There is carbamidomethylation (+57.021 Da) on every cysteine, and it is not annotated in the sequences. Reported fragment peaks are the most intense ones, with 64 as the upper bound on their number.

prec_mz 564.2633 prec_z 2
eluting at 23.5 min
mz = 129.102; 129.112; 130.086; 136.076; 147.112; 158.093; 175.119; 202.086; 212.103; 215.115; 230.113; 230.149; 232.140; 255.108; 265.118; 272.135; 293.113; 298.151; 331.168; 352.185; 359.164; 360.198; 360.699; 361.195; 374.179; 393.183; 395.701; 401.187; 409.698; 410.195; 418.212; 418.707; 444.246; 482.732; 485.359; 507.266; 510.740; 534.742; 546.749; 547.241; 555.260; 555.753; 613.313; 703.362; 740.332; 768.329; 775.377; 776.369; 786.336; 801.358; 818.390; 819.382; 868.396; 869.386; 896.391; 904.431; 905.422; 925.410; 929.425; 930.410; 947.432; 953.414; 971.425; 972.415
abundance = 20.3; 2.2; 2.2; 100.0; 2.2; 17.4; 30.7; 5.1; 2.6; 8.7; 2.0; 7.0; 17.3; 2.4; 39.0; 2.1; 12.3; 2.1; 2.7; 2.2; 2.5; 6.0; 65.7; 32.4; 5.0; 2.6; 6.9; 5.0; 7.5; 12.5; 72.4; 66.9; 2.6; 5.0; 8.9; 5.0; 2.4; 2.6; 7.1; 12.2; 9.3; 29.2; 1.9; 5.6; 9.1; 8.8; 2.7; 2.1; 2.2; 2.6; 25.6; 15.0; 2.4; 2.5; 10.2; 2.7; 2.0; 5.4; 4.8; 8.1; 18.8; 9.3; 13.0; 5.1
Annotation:
imm. Y	136.08
y1-NH3	158.09
y1	175.12
y2-NH3	215.12
y2	232.14
a2	265.12
internal DR	272.14
b2	293.11
y6-NH3^2	352.19
y3	360.20
y6^2	360.70
internal RGF	361.20
y7-NH3^2	409.70
y7^2	418.21
y8^2	482.73
y4	507.27
precursor-H2O^2	555.26
precursor-NH3^2	555.75
y6-NH3	703.36
a6	740.33
b6	768.33
y7-NH3	818.39
a7	868.40
b7	896.39
a8	925.41
y8-NH3	947.43
b8	953.41
Possible peptides:
- YEDRGFQGR [99%]
PTMs: none
Theoretical neutral mass: 1126.5156 Da
Intensity explained: 69%
Bonds covered: 7 of 8
Protein's organism: Homo sapiens
Observed mass: 1126.512 Da

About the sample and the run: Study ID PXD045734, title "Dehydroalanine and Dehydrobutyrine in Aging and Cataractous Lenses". The sample under study is from Homo sapiens. Recorded for this sample: material: lens fiber cells; extract: urea-insoluble fraction; lens region: outer nucleus. The digest was prepared with trypsin. Fragmentation: HCD; instrument: Q Exactive.